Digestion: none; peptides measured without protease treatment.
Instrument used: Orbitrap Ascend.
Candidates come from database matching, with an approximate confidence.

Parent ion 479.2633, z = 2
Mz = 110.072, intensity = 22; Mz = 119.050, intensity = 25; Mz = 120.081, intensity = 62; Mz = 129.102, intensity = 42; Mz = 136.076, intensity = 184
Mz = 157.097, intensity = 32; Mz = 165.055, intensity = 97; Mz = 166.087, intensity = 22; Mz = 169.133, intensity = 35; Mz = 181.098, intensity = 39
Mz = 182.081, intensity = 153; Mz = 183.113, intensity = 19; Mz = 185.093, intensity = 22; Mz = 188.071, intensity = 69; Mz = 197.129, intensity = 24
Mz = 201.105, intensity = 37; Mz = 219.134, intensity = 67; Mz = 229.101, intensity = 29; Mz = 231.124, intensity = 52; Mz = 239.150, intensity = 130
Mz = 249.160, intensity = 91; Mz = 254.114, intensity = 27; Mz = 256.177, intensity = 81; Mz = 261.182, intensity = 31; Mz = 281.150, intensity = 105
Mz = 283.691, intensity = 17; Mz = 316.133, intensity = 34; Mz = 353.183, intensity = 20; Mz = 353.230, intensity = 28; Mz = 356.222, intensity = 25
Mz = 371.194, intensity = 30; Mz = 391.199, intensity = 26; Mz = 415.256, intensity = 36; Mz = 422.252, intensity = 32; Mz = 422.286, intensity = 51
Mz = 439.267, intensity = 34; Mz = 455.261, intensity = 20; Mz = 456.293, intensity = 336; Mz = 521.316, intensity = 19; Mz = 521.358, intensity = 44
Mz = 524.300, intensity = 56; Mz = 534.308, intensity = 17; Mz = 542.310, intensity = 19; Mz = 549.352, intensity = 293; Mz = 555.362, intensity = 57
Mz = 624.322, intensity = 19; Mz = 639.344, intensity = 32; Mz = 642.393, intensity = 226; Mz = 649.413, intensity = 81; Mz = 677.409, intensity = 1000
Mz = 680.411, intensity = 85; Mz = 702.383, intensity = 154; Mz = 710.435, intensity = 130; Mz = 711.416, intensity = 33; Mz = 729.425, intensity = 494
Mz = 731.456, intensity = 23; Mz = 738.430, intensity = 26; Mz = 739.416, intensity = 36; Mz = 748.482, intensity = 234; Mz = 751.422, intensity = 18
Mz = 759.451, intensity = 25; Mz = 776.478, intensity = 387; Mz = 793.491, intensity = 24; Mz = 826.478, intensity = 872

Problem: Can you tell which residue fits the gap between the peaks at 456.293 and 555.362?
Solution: The two peaks differ by 99.069; this matches valine (V), residue mass 99.068.

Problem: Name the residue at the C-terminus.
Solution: A, alanine.

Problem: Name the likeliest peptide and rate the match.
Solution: MPSSVPLRA (high)

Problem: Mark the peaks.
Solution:
456.293 y4
555.362 y5
642.393 y6
729.425 y7
826.478 y8
229.101 b2
316.133 b3
439.267 y4-NH3
711.416 y7-H2O
201.105 a2
371.194 internal PSSV

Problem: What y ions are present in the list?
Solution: y4, y5, y6, y7 and y8.